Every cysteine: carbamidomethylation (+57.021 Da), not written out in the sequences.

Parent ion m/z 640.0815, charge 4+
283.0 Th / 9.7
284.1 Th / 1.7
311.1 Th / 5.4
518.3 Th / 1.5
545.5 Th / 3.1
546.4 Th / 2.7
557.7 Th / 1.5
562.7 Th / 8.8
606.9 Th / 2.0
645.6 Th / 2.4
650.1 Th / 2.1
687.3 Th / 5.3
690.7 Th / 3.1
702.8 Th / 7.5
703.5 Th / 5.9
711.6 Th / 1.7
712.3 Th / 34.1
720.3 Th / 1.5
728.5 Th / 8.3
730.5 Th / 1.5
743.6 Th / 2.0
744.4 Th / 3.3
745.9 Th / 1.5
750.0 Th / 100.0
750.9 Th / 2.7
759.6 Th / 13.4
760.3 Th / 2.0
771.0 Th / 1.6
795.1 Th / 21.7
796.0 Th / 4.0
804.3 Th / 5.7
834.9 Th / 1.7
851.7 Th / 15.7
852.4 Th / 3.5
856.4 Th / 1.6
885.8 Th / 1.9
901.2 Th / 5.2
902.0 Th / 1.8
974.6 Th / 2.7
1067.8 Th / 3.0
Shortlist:
#1 FYIGEM(+15.99)VLAIDSIHQLHYVHR - 0.99
Formula: C118H177N31O31S
Precursor error: +0.8 ppm
Matched intensity: 69%
Backbone bonds with an ion: 10 of 20
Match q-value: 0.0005
Neutral mass: 2556.297 Da
Assigned peaks: a2 283.0 | b2 311.1 | y8 2+ 545.5 | y10 2+ 645.6 | y16 3+ 650.1 | y11 2+ 702.8 | y18 3+ 712.3 | y19 3+ 750.0 | y12 2+ 759.6 | y20 3+ 804.3 | y14 2+ 851.7 | y15 2+ 901.2 | y16 2+ 974.6 | y18 2+ 1067.8

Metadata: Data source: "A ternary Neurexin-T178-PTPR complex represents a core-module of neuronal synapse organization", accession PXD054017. The study's record names Mus musculus and Rattus norvegicus. Experimental condition: material: brain membrane fraction; treatment: affinity purification with anti-XKR6; method: Orbitrap Elite, CID top10. The peptides come from proteins digested with trypsin. MS2 fragmentation method: CID. The fragment scans are low resolution (about ±0.5 m/z).